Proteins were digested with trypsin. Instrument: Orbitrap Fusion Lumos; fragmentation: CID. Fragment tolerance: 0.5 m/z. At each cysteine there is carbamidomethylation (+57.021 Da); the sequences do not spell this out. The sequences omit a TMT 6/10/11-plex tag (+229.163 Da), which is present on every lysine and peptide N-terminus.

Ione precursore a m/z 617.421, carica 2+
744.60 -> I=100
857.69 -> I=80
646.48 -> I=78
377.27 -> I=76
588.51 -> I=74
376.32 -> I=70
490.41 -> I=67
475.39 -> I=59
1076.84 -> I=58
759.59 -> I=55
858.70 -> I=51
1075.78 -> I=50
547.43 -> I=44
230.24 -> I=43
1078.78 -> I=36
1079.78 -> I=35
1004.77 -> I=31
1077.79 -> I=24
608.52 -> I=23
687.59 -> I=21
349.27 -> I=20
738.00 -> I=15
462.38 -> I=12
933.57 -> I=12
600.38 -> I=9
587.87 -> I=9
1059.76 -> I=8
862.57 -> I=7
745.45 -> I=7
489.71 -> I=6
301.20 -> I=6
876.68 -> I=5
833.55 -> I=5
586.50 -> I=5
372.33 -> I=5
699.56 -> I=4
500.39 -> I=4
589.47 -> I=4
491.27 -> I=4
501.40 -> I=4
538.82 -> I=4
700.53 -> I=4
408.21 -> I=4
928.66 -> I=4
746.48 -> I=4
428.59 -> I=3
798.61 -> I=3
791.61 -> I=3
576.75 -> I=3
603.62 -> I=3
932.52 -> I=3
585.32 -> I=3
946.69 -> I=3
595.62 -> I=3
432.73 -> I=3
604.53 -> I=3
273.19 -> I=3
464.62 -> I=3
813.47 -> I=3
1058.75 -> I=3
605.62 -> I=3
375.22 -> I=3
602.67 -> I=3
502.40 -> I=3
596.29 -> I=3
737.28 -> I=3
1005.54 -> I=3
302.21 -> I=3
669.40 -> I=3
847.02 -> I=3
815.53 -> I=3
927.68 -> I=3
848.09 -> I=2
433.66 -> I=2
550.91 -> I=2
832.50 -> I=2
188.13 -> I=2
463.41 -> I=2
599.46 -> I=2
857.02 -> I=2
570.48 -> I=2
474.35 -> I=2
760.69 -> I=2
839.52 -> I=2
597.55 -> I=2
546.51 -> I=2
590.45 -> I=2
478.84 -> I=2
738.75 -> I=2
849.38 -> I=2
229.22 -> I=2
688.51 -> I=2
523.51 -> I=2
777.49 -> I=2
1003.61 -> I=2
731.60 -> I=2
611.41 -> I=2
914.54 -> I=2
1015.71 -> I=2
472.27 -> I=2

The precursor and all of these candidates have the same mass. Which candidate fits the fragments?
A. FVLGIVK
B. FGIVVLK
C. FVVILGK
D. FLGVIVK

D, which is FLGVIVK.

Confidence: 0.99
Ion assignments:
* 744.60 = y5+
* 857.69 = y6+
* 646.48 = b4+
* 377.27 = b1+
* 588.51 = y3+
* 376.32 = y1+
* 490.41 = b2+
* 475.39 = y2+
* 759.59 = b5+
* 547.43 = b3+
* 608.52 = precursor-H2O++
* 687.59 = y4+
* 349.27 = a1+
* 462.38 = a2+
* 745.45 = y5+ isotope
* 589.47 = y3+ isotope
* 491.27 = b2+ isotope
* 570.48 = y3-H2O+
* 760.69 = b5+ isotope
* 688.51 = y4+ isotope
* 731.60 = a5+